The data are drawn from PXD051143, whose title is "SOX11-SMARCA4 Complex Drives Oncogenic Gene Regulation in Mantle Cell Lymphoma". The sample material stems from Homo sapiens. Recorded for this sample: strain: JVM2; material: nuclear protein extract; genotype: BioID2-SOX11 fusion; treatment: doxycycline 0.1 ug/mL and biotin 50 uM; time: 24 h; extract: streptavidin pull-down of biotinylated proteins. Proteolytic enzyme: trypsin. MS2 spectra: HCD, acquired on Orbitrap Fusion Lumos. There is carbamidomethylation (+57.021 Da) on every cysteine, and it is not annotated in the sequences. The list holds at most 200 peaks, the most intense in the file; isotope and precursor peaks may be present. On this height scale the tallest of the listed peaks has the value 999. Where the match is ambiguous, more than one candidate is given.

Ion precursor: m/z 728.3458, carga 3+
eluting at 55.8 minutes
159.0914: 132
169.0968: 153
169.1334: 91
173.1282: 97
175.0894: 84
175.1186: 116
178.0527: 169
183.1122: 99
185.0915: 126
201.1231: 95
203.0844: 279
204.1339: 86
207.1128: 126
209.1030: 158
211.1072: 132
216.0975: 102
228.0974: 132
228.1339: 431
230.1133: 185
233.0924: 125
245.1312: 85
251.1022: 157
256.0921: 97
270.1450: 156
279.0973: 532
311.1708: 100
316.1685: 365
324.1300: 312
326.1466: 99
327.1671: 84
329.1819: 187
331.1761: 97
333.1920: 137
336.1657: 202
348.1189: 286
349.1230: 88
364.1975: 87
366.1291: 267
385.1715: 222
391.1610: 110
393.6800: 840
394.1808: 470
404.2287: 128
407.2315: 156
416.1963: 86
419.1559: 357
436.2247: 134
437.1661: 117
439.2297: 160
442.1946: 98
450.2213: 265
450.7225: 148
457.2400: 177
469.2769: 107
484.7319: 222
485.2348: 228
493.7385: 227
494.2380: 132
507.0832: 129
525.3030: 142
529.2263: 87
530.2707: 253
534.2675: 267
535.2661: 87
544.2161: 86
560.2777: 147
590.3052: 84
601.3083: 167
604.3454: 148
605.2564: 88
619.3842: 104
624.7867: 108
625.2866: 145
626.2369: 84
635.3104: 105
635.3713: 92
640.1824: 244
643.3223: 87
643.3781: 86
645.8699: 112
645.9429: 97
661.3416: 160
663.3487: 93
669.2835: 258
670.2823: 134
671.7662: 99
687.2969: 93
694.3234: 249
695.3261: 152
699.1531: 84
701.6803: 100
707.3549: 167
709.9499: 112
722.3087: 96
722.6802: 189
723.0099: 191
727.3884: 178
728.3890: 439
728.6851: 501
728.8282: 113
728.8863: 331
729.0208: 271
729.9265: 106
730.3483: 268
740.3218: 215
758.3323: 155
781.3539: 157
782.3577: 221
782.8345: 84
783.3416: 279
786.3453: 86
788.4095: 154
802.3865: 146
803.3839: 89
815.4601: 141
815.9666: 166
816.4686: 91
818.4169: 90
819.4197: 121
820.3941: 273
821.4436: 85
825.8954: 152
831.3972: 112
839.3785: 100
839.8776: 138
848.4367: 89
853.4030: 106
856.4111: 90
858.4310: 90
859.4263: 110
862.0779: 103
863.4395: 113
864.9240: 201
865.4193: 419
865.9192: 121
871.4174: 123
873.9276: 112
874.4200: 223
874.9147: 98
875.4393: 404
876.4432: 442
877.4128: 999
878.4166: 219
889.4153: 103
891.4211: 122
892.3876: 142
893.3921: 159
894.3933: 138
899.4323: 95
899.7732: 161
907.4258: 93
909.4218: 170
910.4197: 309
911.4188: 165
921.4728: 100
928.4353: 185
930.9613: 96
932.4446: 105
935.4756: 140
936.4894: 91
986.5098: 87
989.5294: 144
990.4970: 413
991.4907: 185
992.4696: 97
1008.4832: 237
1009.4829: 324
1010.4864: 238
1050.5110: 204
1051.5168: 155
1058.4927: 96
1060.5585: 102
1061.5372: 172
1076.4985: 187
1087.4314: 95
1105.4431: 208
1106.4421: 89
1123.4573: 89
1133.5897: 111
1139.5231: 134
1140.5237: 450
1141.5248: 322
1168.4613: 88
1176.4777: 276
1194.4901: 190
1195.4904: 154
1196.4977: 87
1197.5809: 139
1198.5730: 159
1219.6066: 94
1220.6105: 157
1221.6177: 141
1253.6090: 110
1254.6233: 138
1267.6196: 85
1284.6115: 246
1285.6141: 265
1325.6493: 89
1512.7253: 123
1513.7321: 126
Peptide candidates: {"HADPLHDLSFDNSDLVM[+15.9949]LK": "very likely, 90%"}
PTMs: oxidation on M17
Error: -9.6 ppm
Cleavages seen: 13 of 18
From protein: Integrator complex subunit 1 (INTS1, Q8N201)
Protein positions: 1981-1999
Species: Homo sapiens
Order not shown by the fragments: H1-A2, P4-L5, S13-D14, M17-K19
Peak identities:
ion	m/z
y3	407.2315
y5	619.3842
y7	821.4436
y9	1050.5110
y10	1197.5809
y11	1284.6115
y13	1512.7253
b2	209.1030
b3	324.1300
b5	534.2675
b6^2+	336.1657
b7	786.3453
b7^2+	393.6800
b8	899.4323
b8^2+	450.2213
b9^2+	493.7385
b11^2+	624.7867
b14^2+	782.8345
b15^2+	839.3785
y9-64	986.5098
y11-64	1220.6105
b9-18^2+	484.7319
precursor-17^3+	722.6802
b7^2+ 13C	394.1808
b8^2+ 13C	450.7225
b9-18^2+ 13C	485.2348
b9^2+ 13C	494.2380
b5 13C	535.2661
b11^2+ 13C	625.2866
precursor-17^3+ 13C	723.0099
b15^2+ 13C	839.8776
y9 13C	1051.5168
y11-64 13C	1221.6177
y11 13C	1285.6141
y13 13C	1513.7321